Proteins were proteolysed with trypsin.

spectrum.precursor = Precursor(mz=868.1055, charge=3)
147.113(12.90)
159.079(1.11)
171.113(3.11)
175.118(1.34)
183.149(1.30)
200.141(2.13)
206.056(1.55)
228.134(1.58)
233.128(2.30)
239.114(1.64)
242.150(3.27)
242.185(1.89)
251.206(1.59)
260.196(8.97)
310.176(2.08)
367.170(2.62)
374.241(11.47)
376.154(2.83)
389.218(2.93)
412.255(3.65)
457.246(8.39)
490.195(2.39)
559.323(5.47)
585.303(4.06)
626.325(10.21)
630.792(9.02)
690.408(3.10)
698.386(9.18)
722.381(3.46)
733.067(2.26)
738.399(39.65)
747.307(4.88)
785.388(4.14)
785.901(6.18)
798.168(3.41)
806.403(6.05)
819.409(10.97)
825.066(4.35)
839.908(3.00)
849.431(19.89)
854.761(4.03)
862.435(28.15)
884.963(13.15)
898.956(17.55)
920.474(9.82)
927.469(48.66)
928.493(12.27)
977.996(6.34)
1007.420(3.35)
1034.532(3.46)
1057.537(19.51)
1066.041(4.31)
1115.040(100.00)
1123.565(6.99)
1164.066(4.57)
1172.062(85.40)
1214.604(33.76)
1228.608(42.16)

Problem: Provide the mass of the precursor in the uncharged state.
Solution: M = (m/z − 1.00728) × 3 = 2601.295 Da.

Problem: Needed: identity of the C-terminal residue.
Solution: That is lysine (K).

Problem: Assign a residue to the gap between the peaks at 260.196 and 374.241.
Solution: Gap: 114.045 | Match: asparagine (N) | Residue mass: 114.043

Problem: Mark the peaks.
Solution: 147.113 is y1 +K, 260.196 is y2 +L, 374.241 is y3 +N, 806.403 is y7, 928.493 is y16^2, 738.399 is y20^3, 747.307 is b7, 1007.420 is b9 +PY, 630.792 is b11^2 +PR, 785.388 is b14^2 +PLV, 849.431 is b15^2 +Q, 898.956 is b16^2 +V, 927.469 is b17^2 +G, 1057.537 is b19^2 +PY, 1115.040 is b20^2 +D, 1172.062 is b21^2 +N, 1228.608 is b22^2 +L, 242.185 is y2-18, 862.435 is precursor-17^3, 200.141 is int VQ-28, 228.134 is int VQ, 490.195 is int PYDN

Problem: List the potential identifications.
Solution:
  (pyro)-QYDGSGRPYPRPLVQVGPYDNLK	0.99